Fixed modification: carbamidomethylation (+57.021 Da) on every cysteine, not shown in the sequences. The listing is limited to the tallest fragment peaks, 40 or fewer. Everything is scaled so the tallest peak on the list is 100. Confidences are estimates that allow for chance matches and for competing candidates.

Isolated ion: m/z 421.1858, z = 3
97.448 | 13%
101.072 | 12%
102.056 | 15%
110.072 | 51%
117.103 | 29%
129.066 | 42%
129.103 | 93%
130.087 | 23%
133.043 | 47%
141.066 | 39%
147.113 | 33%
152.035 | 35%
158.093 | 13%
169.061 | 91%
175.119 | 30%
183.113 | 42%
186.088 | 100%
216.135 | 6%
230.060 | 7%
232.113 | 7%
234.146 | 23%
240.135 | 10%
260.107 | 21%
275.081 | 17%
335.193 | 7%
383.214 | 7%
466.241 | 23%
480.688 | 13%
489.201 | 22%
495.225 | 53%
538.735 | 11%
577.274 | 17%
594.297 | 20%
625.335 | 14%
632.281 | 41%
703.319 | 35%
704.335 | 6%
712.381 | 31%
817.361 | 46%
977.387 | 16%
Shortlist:
1. GQVCNAHCTSK 0.99
Modifications: only the fixed ones
Monoisotopic mass: 1260.5339 Da
Precursor mass error: +1.3 ppm
Explained intensity: 67%
Bond coverage: 9 of 10
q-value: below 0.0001
Measured neutral mass: 1260.536 Da
Order not shown by the fragments: G1-Q2
Peak labels:
m/z 101.07: immonium Q
m/z 110.07: immonium H
m/z 129.10: y1-H2O
m/z 130.09: y1-NH3
m/z 133.04: immonium C(cam)
m/z 147.11: y1
m/z 158.09: a2
m/z 169.06: b2-NH3
m/z 186.09: b2
m/z 216.14: y2-H2O
m/z 232.11: internal VC-CO
m/z 234.15: y2
m/z 260.11: internal VC
m/z 275.08: internal CN
m/z 335.19: y3
m/z 480.69: y8-NH3^2
m/z 489.20: y8^2
m/z 495.23: y4
m/z 538.74: y9^2
m/z 632.28: y5
m/z 703.32: y6
m/z 817.36: y7
m/z 977.39: y8

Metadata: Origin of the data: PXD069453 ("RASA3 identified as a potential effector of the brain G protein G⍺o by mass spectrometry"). Material from Mus musculus was analysed. The enzyme used for digestion was trypsin. Mass spectrometer: Q Exactive Plus. Fragmentation method: HCD.